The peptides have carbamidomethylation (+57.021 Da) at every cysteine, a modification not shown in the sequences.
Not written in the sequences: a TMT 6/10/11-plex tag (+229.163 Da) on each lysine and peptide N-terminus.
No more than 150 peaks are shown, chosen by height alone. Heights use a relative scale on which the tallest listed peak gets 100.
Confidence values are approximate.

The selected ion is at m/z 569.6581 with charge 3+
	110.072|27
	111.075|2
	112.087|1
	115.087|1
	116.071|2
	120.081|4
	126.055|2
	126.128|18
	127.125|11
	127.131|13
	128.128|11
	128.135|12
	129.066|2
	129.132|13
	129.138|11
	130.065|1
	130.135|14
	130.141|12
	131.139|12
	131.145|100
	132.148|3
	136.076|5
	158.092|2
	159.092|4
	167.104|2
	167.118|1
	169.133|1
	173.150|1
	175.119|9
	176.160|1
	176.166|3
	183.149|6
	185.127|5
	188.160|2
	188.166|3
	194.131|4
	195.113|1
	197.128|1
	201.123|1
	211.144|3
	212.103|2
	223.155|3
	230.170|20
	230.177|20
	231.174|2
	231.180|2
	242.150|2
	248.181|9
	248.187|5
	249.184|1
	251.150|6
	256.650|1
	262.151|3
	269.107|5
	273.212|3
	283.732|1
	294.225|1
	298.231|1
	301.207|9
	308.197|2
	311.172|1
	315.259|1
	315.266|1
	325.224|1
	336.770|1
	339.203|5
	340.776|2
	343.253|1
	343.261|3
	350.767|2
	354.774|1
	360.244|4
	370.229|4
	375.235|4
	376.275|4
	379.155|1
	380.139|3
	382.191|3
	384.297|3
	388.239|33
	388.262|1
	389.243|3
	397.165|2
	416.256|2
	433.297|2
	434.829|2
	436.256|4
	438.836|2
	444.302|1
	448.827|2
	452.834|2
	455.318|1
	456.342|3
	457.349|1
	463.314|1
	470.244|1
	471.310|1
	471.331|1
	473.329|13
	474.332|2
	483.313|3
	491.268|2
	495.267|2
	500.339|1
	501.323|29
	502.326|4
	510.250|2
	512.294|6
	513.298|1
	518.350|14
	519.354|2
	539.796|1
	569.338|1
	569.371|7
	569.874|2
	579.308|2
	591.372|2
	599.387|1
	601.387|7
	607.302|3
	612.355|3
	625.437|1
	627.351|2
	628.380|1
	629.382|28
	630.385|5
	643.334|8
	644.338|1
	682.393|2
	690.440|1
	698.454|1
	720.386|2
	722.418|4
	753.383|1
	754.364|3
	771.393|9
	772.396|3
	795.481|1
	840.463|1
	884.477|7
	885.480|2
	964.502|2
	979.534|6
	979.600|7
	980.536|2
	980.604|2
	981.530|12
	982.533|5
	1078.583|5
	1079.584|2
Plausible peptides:
  ASLQPPLQMHLSR (high, 99%)
Modifications: only the fixed ones
Molecular formula: C72[13C]4H128N21[15N]O20S
Theoretical neutral mass: 1705.9500 Da
Matched intensity: 74%
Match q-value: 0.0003
Taxon: Homo sapiens
Neutral mass: 1705.952 Da
Stretches of unproven order: none
Matched peaks:
110.072 → Imm-H
111.075 → Imm-H 13C
112.087 → Imm-R-17
126.128 → reporter
127.125 → reporter
127.131 → reporter
128.128 → reporter
128.135 → reporter
129.132 → reporter
129.138 → reporter
130.135 → reporter
130.141 → reporter
131.139 → reporter
131.145 → reporter
132.148 → reporter 13C
158.092 → y(1)-17
167.118 → internal-PP-28
175.119 → y(1)
183.149 → internal-PL-28
195.113 → internal-PP
201.123 → internal-SL
211.144 → internal-PL
223.155 → internal-HL-28
230.170 → tag ion
231.174 → tag ion 13C
242.150 → internal-LQ
251.150 → internal-HL
256.650 → y(4)^2
262.151 → y(2)
269.107 → internal-MH
273.212 → a(1)
301.207 → b(1)
308.197 → internal-PPL
339.203 → internal-LQP
360.244 → a(2)
370.229 → b(2)-18
375.235 → y(3)
382.191 → internal-MHL
388.239 → b(2)
389.243 → b(2) 13C
397.165 → internal-QMH
436.256 → internal-LQPP
470.244 → internal-PLQM
473.329 → a(3)
474.332 → a(3) 13C
483.313 → b(3)-18
491.268 → y(8)^2
495.267 → y(4)-17
501.323 → b(3)
502.326 → b(3) 13C
510.250 → internal-LQMH
512.294 → y(4)
513.298 → y(4) 13C
539.796 → y(9)^2
601.387 → a(4)
607.302 → internal-PLQMH
612.355 → b(4)-17
629.382 → b(4)
630.385 → b(4) 13C
643.334 → y(5)
644.338 → y(5) 13C
720.386 → internal-PLQMHL
753.383 → y(6)-18
754.364 → y(6)-17
771.393 → y(6)
772.396 → y(6) 13C
884.477 → y(7)
885.480 → y(7) 13C
964.502 → y(8)-17
981.530 → y(8)
982.533 → y(8) 13C
1078.583 → y(9)
1079.584 → y(9) 13C

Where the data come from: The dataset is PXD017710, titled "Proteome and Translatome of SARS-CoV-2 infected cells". Taxon: Homo sapiens. The sample: run type: fraction series; material: cells; fraction: 8. Peptides were produced with trypsin as the protease. Mass spectrometer: Q Exactive HF. Fragmentation method: HCD.